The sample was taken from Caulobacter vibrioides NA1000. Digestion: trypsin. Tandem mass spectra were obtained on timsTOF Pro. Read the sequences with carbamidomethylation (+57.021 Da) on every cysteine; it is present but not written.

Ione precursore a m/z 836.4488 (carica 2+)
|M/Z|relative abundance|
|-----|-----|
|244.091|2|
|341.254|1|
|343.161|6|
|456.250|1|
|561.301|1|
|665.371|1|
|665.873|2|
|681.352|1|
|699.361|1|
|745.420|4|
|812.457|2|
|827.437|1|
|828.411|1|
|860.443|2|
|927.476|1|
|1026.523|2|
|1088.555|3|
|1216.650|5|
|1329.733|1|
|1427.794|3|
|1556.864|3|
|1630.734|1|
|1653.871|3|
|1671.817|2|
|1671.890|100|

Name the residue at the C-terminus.
R = arginine.

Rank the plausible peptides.
1. DQVIKDLDALGIESR (very strong, 99%)

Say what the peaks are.
561.301 = y5, 745.420 = y7, 860.443 = y8, 1088.555 = y10, 1216.650 = y11, 1329.733 = y12, 665.371 = y12++, 1556.864 = y14, 244.091 = b2, 343.161 = b3, 456.250 = b4, 699.361 = b6, 812.457 = b7, 927.476 = b8, 681.352 = b6-H2O, 827.437 = prec-H2O++, 1671.890 = prec, 341.254 = int(VIK), 665.873 = y12++ isotope

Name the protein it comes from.
GDP-perosamine synthase (per, Q9A9H3), residues 301 to 315.